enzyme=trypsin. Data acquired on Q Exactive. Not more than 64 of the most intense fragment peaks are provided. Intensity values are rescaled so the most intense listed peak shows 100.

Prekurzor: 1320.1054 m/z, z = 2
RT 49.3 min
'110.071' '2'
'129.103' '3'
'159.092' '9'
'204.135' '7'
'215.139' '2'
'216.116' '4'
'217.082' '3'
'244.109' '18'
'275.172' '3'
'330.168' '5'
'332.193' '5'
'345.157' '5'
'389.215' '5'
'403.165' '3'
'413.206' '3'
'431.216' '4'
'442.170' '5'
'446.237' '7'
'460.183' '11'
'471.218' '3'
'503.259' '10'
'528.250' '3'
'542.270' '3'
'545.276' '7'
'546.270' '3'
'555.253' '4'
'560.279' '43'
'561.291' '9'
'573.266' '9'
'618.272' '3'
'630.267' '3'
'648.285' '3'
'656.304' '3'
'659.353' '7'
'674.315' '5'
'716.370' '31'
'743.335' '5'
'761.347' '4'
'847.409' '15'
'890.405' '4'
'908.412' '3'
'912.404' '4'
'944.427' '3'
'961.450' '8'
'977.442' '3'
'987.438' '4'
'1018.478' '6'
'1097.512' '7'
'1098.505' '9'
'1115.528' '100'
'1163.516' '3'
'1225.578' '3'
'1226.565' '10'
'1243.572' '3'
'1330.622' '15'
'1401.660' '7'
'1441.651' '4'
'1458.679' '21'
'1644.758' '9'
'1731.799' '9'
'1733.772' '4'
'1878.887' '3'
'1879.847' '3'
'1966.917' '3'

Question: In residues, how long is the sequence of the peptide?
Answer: 28 residues in total.

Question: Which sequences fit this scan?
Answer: GWTDITSFSWGASQPGNMGVGGGGGAGK
Confidence in the match: 99%
Alternatives: none in contention

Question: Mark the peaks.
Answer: 1115.528 (y14); 560.279 (y8); 716.370 (y10); 1458.679 (y18); 244.109 (b2); 847.409 (y11); 1330.622 (y16); 460.183 (b4); 503.259 (y7); 1226.565 (y15-NH3); 1731.799 (y20); 1644.758 (y19); 159.092 (W immonium); 1098.505 (y14-NH3); 573.266 (b5); 961.450 (y12); 659.353 (y9); 446.237 (y6); 1401.660 (y17); 545.276 (a5); 204.135 (y2); 1018.478 (y13); 389.215 (y5); 743.335 (b7-H2O); 442.170 (b4-H2O); 674.315 (b6); 332.193 (y4); 345.157 (b3); 330.168 (int(TDI)); 890.405 (b8-H2O); 1441.651 (y18-NH3); 216.116 (a2); 555.253 (b5-H2O); 761.347 (b7); 431.216 (int(TDIT)); 656.304 (b6-H2O); 275.172 (y3); 129.103 (y1-H2O); 908.412 (b8); 977.442 (b9-H2O); 217.082 (int(TD)); 403.165 (int(WTD)); 1163.516 (b10-H2O); 944.427 (y12-NH3); 215.139 (int(IT))

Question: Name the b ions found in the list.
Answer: b2, b3, b4, b5, b6, b7 and b8.

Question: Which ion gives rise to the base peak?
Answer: The ion at m/z 1115.528 is y14, corresponding to the last 14 residues (PGNMGVGGGGGAGK), charge 1+.

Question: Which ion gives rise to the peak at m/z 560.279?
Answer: For m/z 560.279, the assignment is y8: the last 8 residues (GGGGGAGK), charge 1+.